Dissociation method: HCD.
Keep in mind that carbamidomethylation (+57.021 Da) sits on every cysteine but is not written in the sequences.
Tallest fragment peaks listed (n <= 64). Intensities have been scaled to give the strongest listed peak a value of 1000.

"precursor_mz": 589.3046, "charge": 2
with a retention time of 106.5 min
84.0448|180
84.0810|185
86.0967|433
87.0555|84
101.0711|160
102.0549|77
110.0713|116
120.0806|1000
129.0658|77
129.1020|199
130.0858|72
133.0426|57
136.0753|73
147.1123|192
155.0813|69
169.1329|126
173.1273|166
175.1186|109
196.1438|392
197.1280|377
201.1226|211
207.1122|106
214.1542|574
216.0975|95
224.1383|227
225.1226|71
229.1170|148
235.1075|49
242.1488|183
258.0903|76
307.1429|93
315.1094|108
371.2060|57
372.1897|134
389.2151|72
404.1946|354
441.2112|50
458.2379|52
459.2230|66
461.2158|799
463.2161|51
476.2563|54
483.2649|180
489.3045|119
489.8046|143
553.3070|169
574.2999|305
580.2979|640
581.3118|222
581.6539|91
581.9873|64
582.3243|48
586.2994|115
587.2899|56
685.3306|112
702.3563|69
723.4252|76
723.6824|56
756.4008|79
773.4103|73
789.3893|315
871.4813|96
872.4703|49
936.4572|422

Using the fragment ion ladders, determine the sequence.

The 2+ precursor at m/z 589.3046 corresponds to a neutral mass of 1176.595 Da.

Series: y; read from: C-terminus; start: water plus a proton (19.018):
y1 147.1123: +128.0945 = K
y2 307.1429: +160.0306 = C(+57.02)
y3 404.1946: +97.0517 = P
y4 461.2158: +57.0212 = G
y5 574.2999: +113.0841 = L/I
y6 702.3563: +128.0564 = Q
y7 789.3893: +87.0330 = S
y8 936.4572: +147.0679 = F
Going from the last y ion to the whole peptide (MH+): 241.14 = a gap that may be L/I + Q (this step gives no order)

The b ions, taken from the N-terminus, build up from a proton (1.007):
b2 242.1488: +241.1415 = a gap that may be L/I + Q (this step gives no order)
b3 389.2151: +147.0663 = F

So far the sequence reads <241.1415>FSQLGPCK, with masses in place of the unread parts. Mass does not tell L from I, so L stands for either.

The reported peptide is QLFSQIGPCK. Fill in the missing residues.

- QL: calculated 241.143, observed 241.1415
Whole peptide: calculated 1176.596 Da, measured 1176.595.

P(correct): 99%
Labelled peaks: 120.08 imm. F; 461.22 y4; 580.30 precursor-18(2+); 214.15 a2; 86.10 imm. L/I; 936.46 y8; 404.19 y3; 789.39 y7; 574.30 y5; 224.14 b2-18; 129.10 y1-18; 147.11 y1; 84.08 imm. K-17; 242.15 b2; 84.04 imm. Q-17; 101.07 a1; 372.19 b3-17; 586.30 b5-18; 685.33 y6-17; 315.11 internal-GPC; 207.11 internal-FS-28; 216.10 internal-SQ; 307.14 y2; 756.40 b7-18; 258.09 internal-PC; 130.09 y1-17; 389.22 b3; 225.12 b2-17; 702.36 y6; 155.08 internal-GP; 459.22 b4-17; 133.04 imm. C(cam); 371.21 b3-18; 458.24 b4-18; 235.11 internal-FS